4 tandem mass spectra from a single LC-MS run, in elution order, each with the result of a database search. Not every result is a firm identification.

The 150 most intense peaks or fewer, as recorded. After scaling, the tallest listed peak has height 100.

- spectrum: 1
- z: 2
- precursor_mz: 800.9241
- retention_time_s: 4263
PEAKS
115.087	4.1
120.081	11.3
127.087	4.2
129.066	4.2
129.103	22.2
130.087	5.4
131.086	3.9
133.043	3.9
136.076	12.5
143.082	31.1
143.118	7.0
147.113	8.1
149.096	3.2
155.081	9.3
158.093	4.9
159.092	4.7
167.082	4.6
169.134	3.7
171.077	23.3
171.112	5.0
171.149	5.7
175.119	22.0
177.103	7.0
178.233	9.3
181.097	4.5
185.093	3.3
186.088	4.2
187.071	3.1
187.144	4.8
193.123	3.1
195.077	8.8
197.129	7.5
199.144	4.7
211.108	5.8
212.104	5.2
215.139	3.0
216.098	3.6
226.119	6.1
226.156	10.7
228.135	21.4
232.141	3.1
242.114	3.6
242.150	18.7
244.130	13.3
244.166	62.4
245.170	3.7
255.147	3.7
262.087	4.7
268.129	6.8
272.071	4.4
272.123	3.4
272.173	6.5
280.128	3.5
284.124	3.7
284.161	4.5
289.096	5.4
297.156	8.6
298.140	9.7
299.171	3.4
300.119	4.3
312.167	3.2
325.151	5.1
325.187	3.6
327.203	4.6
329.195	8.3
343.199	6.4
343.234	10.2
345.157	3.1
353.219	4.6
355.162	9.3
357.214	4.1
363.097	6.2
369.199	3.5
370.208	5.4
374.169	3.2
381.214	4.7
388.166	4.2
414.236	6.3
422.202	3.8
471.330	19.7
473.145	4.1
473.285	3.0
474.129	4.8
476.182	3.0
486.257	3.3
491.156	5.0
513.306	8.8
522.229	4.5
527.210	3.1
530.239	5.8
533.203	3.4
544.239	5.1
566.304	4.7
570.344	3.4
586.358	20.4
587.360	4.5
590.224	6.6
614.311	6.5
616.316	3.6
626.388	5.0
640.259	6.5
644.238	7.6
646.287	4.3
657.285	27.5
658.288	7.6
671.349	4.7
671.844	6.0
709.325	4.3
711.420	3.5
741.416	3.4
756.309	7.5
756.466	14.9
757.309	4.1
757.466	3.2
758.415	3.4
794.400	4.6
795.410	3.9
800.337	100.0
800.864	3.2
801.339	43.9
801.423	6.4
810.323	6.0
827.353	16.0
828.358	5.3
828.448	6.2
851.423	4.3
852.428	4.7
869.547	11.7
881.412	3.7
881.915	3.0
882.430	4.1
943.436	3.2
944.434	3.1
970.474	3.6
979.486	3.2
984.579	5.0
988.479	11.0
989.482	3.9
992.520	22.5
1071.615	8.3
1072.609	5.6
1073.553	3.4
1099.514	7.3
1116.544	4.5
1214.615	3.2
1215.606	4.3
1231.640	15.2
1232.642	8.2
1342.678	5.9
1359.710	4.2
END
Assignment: (+43.01)-VVQC(+57.02)SDLGLDKVPK
Match probability: 0.90
Modified residues: carbamylation on the N-terminus and carbamidomethylation on C4 | Formula: C68H117N19O23S | Precursor error: +2.9 ppm
Ions assigned: [(115.087, "a(1)"), (129.103, "y(1)-H2O"), (130.087, "y(1)-NH3"), (133.043, "imm(C(cam))"), (143.082, "b(1)"), (147.113, "y(1)"), (226.156, "y(2)-H2O"), (242.150, "b(2)"), (244.166, "y(2)"), (245.170, "y(2) iso1"), (343.199, "int DKV"), (343.234, "y(3)"), (357.214, "int LDK"), (363.097, "int C(+57.02)SD"), (370.208, "b(3)"), (388.166, "int VQC(+57.02)"), (414.236, "int GLDK"), (471.330, "y(4)"), (476.182, "int C(+57.02)SDL"), (491.156, "int QC(+57.02)SD"), (530.239, "b(4)"), (586.358, "y(5)"), (587.360, "y(5) iso1"), (616.316, "y(11)^2+"), (671.349, "y(12)-H2O^2+"), (671.844, "y(12)-NH3^2+"), (756.466, "y(7)"), (757.466, "y(7) iso1"), (869.547, "y(8)"), (984.579, "y(9)"), (1071.615, "y(10)"), (1072.609, "y(10) iso1"), (1214.615, "y(11)-NH3"), (1231.640, "y(11)"), (1232.642, "y(11) iso1"), (1342.678, "y(12)-NH3"), (1359.710, "y(12)")]

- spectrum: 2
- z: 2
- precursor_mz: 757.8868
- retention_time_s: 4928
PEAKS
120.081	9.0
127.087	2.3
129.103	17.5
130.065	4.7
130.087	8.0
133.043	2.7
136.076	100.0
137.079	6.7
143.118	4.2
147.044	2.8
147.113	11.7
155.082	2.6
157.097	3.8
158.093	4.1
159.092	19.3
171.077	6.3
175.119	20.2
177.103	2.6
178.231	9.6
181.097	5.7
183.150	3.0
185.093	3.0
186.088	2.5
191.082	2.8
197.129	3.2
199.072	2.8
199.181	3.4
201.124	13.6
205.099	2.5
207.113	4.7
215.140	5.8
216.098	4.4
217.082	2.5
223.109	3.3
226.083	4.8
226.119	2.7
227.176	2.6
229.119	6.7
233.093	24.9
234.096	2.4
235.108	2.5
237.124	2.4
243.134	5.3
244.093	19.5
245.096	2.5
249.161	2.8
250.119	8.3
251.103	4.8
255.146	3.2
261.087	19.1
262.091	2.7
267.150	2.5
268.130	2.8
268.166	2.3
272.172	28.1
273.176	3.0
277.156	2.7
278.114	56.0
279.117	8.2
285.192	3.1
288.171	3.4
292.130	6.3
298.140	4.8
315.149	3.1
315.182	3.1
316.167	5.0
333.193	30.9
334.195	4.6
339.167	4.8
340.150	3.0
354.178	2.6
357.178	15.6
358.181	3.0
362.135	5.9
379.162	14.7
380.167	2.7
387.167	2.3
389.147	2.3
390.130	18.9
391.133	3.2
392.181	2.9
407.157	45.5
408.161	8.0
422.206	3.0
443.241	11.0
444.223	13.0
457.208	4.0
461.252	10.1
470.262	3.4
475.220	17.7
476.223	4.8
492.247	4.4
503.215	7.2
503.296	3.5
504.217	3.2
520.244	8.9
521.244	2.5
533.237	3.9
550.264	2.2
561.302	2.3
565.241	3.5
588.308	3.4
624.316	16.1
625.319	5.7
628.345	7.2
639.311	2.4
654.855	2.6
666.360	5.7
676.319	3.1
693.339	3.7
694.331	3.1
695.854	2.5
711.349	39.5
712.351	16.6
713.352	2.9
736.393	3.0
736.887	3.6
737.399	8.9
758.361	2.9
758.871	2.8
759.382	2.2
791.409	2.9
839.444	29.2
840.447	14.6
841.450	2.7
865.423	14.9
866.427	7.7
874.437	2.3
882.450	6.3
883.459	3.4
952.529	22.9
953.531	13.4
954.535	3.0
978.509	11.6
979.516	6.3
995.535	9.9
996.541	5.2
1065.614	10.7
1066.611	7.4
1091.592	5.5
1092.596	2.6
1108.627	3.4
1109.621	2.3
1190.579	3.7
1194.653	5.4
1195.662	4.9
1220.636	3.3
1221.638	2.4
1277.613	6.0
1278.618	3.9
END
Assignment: YNELLK(+43.01)SYQWK
Match probability: 0.90
Modified residues: carbamylation on K6 | Formula: C71H103N17O20 | Precursor error: +1.7 ppm
Ions assigned: [(129.103, "y(1)-H2O"), (130.087, "y(1)-NH3"), (136.076, "imm(Y)"), (137.079, "imm(Y) iso1"), (147.113, "y(1)"), (159.092, "imm(W)"), (199.181, "int LL-CO"), (215.140, "int EL-CO"), (216.098, "int NE-CO"), (223.109, "int SY-CO"), (226.083, "int NE-H2O"), (227.176, "int LL"), (233.093, "int SY-H2O"), (234.096, "int SY-H2O iso1"), (243.134, "int EL"), (244.093, "int NE"), (245.096, "int NE iso1"), (250.119, "a(2)"), (251.103, "int SY"), (261.087, "b(2)-NH3"), (262.091, "b(2)-NH3 iso1"), (278.114, "b(2)"), (279.117, "b(2) iso1"), (285.192, "int LK(+43.01)"), (292.130, "int YQ"), (315.149, "int QW"), (315.182, "y(2)-H2O"), (316.167, "y(2)-NH3"), (333.193, "y(2)"), (334.195, "y(2) iso1"), (339.167, "int NEL-H2O"), (357.178, "int NEL"), (358.181, "int NEL iso1"), (379.162, "a(3)"), (380.167, "a(3) iso1"), (389.147, "b(3)-H2O"), (390.130, "b(3)-NH3"), (391.133, "b(3)-NH3 iso1"), (407.157, "b(3)"), (408.161, "b(3) iso1"), (422.206, "int K(+43.01)SY"), (443.241, "y(3)-H2O"), (444.223, "y(3)-NH3"), (461.252, "y(3)"), (470.262, "int NELL"), (492.247, "a(4)"), (503.215, "b(4)-NH3"), (504.217, "b(4)-NH3 iso1"), (520.244, "b(4)"), (521.244, "b(4) iso1"), (550.264, "int K(+43.01)SYQ"), (565.241, "int SYQW"), (624.316, "y(4)"), (625.319, "y(4) iso1"), (676.319, "b(10)-NH3^2+"), (693.339, "y(5)-H2O"), (711.349, "y(5)"), (712.351, "y(5) iso1"), (713.352, "y(5) iso2"), (865.423, "y(6)-NH3"), (866.427, "y(6)-NH3 iso1"), (874.437, "b(7)-NH3"), (882.450, "y(6)"), (883.459, "y(6) iso1"), (978.509, "y(7)-NH3"), (979.516, "y(7)-NH3 iso1"), (995.535, "y(7)"), (996.541, "y(7) iso1"), (1091.592, "y(8)-NH3"), (1092.596, "y(8)-NH3 iso1"), (1108.627, "y(8)"), (1109.621, "y(8) iso1"), (1220.636, "y(9)-NH3"), (1221.638, "y(9)-NH3 iso1")]

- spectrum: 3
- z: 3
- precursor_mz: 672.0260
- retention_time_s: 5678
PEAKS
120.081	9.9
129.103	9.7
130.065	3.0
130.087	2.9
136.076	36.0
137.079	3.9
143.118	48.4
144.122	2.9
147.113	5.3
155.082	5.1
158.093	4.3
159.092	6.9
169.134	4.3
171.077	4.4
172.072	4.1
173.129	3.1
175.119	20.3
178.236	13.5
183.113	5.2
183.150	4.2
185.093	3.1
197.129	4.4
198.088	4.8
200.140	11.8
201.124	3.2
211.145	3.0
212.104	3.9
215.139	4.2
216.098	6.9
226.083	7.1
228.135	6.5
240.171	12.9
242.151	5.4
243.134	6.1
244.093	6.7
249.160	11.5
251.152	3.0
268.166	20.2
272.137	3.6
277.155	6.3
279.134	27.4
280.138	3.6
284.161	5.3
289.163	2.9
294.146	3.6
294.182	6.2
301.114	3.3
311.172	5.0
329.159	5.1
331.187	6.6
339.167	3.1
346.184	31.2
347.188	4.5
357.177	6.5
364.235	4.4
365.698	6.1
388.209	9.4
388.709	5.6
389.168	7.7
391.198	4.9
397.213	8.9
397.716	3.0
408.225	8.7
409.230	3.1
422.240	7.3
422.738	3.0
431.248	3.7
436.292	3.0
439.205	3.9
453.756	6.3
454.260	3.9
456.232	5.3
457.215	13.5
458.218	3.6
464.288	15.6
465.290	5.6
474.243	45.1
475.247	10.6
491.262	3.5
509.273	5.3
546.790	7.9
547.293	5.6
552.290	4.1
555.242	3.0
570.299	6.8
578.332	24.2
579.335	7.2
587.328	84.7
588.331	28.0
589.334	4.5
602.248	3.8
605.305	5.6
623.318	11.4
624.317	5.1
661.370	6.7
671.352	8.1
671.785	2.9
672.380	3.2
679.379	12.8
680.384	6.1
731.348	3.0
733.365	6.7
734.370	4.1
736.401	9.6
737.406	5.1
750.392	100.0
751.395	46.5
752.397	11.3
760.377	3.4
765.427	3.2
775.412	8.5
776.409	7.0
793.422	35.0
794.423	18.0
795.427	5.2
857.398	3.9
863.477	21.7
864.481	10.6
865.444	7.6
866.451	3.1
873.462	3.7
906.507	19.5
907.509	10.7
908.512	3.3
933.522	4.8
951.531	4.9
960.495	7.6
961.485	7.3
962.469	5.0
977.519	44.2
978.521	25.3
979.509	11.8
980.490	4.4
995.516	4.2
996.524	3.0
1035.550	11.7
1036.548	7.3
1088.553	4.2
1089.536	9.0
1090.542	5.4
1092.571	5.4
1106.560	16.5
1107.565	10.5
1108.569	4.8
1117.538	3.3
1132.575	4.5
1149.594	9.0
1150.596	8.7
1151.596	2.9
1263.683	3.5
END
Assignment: KPPLQDGGSDIINYIVER
Match probability: 0.60
Ions assigned: [(136.076, "imm(Y)"), (137.079, "imm(Y) iso1"), (158.093, "y(1)-NH3"), (175.119, "y(1)"), (331.187, "b(6)-H2O^2+"), (388.209, "b(8)-H2O^2+"), (388.709, "b(8)-H2O^2+ iso1"), (397.213, "b(8)^2+"), (397.716, "b(8)^2+ iso1"), (436.292, "b(4)"), (453.756, "y(7)^2+"), (454.260, "y(7)^2+ iso1"), (661.370, "b(6)-H2O"), (679.379, "b(6)"), (680.384, "b(6) iso1"), (736.401, "b(7)"), (737.406, "b(7) iso1"), (765.427, "a(8)"), (775.412, "b(8)-H2O"), (776.409, "b(8)-H2O iso1"), (793.422, "b(8)"), (794.423, "b(8) iso1"), (795.427, "b(8) iso2"), (906.507, "y(7)"), (907.509, "y(7) iso1"), (908.512, "y(7) iso2")]

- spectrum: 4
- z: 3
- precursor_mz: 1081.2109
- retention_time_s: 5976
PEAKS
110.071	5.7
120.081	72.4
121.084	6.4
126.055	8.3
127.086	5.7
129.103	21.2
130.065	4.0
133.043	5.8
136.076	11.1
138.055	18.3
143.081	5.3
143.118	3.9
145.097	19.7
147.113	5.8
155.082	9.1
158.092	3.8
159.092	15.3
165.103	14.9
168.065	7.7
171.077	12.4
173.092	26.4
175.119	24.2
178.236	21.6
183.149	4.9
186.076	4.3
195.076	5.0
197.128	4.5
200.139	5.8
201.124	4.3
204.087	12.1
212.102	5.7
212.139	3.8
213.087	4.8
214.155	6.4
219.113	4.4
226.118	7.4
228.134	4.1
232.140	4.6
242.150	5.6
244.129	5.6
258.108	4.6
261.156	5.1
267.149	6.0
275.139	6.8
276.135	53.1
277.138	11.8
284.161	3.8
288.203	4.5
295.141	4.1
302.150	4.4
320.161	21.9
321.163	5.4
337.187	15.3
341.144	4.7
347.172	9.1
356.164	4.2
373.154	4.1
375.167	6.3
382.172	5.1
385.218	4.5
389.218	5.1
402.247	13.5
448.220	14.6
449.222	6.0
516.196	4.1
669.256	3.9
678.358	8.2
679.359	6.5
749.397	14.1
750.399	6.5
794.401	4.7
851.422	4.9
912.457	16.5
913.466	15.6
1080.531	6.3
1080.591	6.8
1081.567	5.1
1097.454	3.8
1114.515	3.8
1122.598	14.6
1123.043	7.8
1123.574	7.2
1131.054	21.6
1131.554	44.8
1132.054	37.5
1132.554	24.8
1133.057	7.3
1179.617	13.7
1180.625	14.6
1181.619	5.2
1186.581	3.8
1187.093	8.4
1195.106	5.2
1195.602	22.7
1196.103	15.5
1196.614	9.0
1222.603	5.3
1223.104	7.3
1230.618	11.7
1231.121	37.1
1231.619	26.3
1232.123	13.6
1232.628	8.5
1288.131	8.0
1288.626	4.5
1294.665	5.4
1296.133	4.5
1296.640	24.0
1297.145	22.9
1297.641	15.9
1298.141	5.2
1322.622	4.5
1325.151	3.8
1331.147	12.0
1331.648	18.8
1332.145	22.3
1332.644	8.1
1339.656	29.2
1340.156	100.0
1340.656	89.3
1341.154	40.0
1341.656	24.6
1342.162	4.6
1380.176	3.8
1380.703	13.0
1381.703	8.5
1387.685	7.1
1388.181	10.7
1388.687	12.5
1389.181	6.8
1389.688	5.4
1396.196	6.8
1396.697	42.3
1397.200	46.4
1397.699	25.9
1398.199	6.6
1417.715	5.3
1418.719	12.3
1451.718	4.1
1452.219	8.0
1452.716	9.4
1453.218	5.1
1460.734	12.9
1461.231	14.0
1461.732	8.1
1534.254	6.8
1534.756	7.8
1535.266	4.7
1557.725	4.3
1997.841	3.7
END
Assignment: TAFQISMAKPRPNSAEESNGPIYAFENLR isolated at M+3
Match probability: 0.70
Other contenders: TAFQISMAKPRPNSAEESN(+0.98)GPIYAFENLR isolated at M+2, 0.20; TAFQISMAKPRPN(+0.98)SAEESNGPIYAFENLR isolated at M+2, 0.10
Ions assigned (first sequence): [(120.081, "imm(F)"), (121.084, "imm(F) iso1"), (136.076, "imm(Y)"), (145.097, "a(2)"), (155.082, "b(2)-H2O"), (158.092, "y(1)-NH3"), (173.092, "b(2)"), (175.119, "y(1)"), (288.203, "y(2)"), (302.150, "b(3)-H2O"), (320.161, "b(3)"), (321.163, "b(3) iso1"), (347.172, "int AFQ"), (385.218, "y(3)-NH3"), (389.218, "int FQI"), (402.247, "y(3)"), (448.220, "b(4)"), (449.222, "b(4) iso1"), (678.358, "y(5)"), (679.359, "y(5) iso1"), (749.397, "y(6)"), (750.399, "y(6) iso1"), (912.457, "y(7)"), (913.466, "y(7) iso1"), (1122.598, "y(9)"), (1131.054, "y(20)^2+"), (1131.554, "y(20)^2+ iso1"), (1132.054, "y(20)^2+ iso2"), (1132.554, "y(20)^2+ iso3"), (1179.617, "y(10)"), (1180.625, "y(10) iso1"), (1181.619, "y(10) iso2"), (1186.581, "y(21)-NH3^2+"), (1187.093, "y(21)-NH3^2+ iso1"), (1195.106, "y(21)^2+"), (1195.602, "y(21)^2+ iso1"), (1196.103, "y(21)^2+ iso2"), (1196.614, "y(21)^2+ iso3"), (1230.618, "y(22)^2+"), (1231.121, "y(22)^2+ iso1"), (1231.619, "y(22)^2+ iso2"), (1232.123, "y(22)^2+ iso3"), (1296.133, "y(23)^2+"), (1296.640, "y(23)^2+ iso1"), (1297.145, "y(23)^2+ iso2"), (1297.641, "y(23)^2+ iso3"), (1331.147, "y(24)-NH3^2+"), (1331.648, "y(24)-NH3^2+ iso1"), (1332.145, "y(24)-NH3^2+ iso2"), (1332.644, "y(24)-NH3^2+ iso3"), (1339.656, "y(24)^2+"), (1340.156, "y(24)^2+ iso1"), (1340.656, "y(24)^2+ iso2"), (1341.154, "y(24)^2+ iso3"), (1380.703, "y(12)"), (1381.703, "y(12) iso1"), (1387.685, "y(25)-NH3^2+"), (1388.181, "y(25)-NH3^2+ iso1"), (1388.687, "y(25)-NH3^2+ iso2"), (1389.181, "y(25)-NH3^2+ iso3"), (1396.196, "y(25)^2+"), (1396.697, "y(25)^2+ iso1"), (1397.200, "y(25)^2+ iso2"), (1397.699, "y(25)^2+ iso3"), (1451.718, "y(26)-NH3^2+"), (1452.219, "y(26)-NH3^2+ iso1"), (1452.716, "y(26)-NH3^2+ iso2"), (1453.218, "y(26)-NH3^2+ iso3")]

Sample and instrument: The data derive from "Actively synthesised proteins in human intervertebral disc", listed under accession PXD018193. The sample derives from Homo sapiens. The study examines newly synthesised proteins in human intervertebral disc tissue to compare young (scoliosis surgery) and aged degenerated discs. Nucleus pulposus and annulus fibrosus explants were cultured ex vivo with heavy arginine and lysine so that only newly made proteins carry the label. Experimental condition: material: nucleus pulposus; treatment: ex vivo explant culture with heavy arginine and lysine in hypoxia (1% oxygen); time: 7 days; medium: arginine- and lysine-free alpha-MEM with 10% dialysed FBS, Arg6 and Lys4. The digestion used trypsin. Acquired on Orbitrap Fusion Lumos with HCD.